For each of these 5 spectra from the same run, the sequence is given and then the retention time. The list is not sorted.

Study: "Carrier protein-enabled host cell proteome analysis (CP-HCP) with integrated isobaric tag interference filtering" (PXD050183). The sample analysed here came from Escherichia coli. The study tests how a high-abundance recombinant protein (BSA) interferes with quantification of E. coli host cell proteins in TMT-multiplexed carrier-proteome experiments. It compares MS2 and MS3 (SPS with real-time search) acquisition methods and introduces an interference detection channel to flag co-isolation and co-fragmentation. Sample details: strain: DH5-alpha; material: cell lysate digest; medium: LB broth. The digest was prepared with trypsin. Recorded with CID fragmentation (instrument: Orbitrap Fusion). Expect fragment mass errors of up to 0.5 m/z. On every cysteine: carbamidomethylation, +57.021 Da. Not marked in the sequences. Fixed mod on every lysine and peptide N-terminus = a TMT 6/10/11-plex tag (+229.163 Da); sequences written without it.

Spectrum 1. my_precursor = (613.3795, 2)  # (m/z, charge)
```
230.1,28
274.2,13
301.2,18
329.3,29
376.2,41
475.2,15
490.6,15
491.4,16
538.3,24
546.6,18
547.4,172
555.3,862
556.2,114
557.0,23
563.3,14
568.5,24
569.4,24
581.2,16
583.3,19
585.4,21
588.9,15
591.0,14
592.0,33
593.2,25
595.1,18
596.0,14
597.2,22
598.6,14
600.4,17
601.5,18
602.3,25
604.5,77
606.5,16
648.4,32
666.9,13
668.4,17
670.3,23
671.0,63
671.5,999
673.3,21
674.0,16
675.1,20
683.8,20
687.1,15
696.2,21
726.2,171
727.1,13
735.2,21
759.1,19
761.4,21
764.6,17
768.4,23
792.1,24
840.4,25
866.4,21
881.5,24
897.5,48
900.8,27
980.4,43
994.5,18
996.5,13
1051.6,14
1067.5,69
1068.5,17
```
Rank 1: VGGIDPLIGR (high)
Identified fragments: 671.5 is b5, 555.3 is y5, 604.5 is prec-H2O^2, 897.5 is y9, 329.3 is b1, 840.4 is y8, 881.5 is b7, 670.3 is y6, 768.4 is b6
RT: 36.6 min

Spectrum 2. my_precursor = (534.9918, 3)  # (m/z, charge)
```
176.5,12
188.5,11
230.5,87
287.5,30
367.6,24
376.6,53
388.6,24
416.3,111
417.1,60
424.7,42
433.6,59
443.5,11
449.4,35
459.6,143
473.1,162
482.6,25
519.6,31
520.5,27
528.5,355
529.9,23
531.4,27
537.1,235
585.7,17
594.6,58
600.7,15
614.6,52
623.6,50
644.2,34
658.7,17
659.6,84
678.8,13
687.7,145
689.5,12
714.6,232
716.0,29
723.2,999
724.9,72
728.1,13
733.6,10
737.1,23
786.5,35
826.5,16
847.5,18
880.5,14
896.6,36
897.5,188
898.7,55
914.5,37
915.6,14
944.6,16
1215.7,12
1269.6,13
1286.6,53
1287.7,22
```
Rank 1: GEDQPNKK (high)
Identified fragments: 537.1 is y5^2, 473.1 is y4^2, 416.3 is b2, 659.6 is b4, 594.6 is y6^2, 376.6 is y1, 614.6 is b7^2, 424.7 is y3^2, 287.5 is b1, 531.4 is b3, 388.6 is a2, 367.6 is y2^2
RT: 9.0 min

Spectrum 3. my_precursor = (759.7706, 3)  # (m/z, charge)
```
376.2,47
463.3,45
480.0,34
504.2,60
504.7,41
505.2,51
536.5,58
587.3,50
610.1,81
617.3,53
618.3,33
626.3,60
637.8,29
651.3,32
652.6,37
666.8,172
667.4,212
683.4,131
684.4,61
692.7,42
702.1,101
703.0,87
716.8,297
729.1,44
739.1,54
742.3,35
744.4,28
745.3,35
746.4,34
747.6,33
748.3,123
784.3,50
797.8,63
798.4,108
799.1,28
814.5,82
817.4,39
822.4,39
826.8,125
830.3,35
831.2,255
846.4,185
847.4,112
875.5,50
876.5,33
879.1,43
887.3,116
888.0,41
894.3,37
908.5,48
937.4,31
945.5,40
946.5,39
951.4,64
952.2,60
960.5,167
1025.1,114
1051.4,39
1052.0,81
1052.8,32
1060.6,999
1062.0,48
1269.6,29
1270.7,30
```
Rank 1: EYEKPLNVYGYSK (high)
Identified fragments: 716.8 is b8^2, 846.4 is y5, 666.8 is b7^2, 960.5 is y12^2, 683.4 is y4, 826.8 is b10^2, 847.4 is y5 M+1, 798.4 is b9^2, 814.5 is y10^2, 610.1 is b6^2, 684.4 is y4 M+1, 504.2 is b2-H2O, 376.2 is y1, 463.3 is y2, 945.5 is y6, 651.3 is b3, 1269.6 is y9
RT: 24.2 min

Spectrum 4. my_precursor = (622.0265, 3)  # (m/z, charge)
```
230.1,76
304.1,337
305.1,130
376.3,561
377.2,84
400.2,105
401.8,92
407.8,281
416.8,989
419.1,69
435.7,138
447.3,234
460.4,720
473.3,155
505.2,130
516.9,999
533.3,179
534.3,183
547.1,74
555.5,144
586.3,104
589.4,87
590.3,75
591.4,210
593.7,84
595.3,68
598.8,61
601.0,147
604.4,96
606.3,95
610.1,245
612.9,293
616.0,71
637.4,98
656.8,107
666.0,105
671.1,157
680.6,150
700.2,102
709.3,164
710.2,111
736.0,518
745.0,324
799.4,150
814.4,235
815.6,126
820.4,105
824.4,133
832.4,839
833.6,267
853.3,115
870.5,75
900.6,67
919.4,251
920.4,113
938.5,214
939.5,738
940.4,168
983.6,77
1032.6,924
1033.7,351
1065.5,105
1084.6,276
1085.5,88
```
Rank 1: GAFVSEVLPGSGSAK (high)
Identified fragments: 516.9 is b8^2, 416.8 is y7^2, 1032.6 is b8, 832.4 is y7, 460.4 is b7^2, 376.3 is y1, 736.0 is b14-H2O^2, 1033.7 is b8 M+1, 745.0 is b14^2, 833.6 is y7 M+1, 919.4 is b7, 814.4 is y7-H2O, 447.3 is y2, 591.4 is y4, 534.3 is y3, 709.3 is b13^2, 473.3 is y8^2, 680.6 is y12^2, 505.2 is b3, 920.4 is b7 M+1, 656.8 is b12-H2O^2, 820.4 is b6, 666.0 is b12^2, 586.3 is b4-H2O, 637.4 is b11^2, 604.4 is b4, 593.7 is b10^2, 377.2 is y1 M+1, 616.0 is prec-H2O^3
RT: 47.1 min

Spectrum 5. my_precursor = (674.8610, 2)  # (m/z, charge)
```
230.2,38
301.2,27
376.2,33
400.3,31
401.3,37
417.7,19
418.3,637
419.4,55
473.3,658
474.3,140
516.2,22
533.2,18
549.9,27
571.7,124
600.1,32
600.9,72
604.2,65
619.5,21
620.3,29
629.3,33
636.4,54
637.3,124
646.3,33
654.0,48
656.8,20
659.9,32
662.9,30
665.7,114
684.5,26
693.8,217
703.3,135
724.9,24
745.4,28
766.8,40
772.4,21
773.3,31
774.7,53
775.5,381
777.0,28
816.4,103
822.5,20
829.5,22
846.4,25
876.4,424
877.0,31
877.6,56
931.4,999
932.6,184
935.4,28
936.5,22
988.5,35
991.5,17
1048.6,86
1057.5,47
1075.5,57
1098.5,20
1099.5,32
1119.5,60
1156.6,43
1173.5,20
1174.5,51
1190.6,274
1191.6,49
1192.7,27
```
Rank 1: AGDMVIDGSVR (high)
Identified fragments: 931.4 is b7, 473.3 is b3, 418.3 is y4, 876.4 is y8, 932.6 is b7 M+1, 474.3 is b3 M+1, 703.3 is b5, 665.7 is prec-H2O^2, 816.4 is b6, 1048.6 is y10, 604.2 is b4, 1075.5 is b9, 419.4 is y4 M+1, 1174.5 is b10, 1057.5 is b9-H2O, 1156.6 is b10-H2O, 401.3 is y4-NH3, 988.5 is b8, 646.3 is y6, 629.3 is y6-NH3, 745.4 is y7, 301.2 is b1, 533.2 is y5, 991.5 is y9
RT: 17.3 min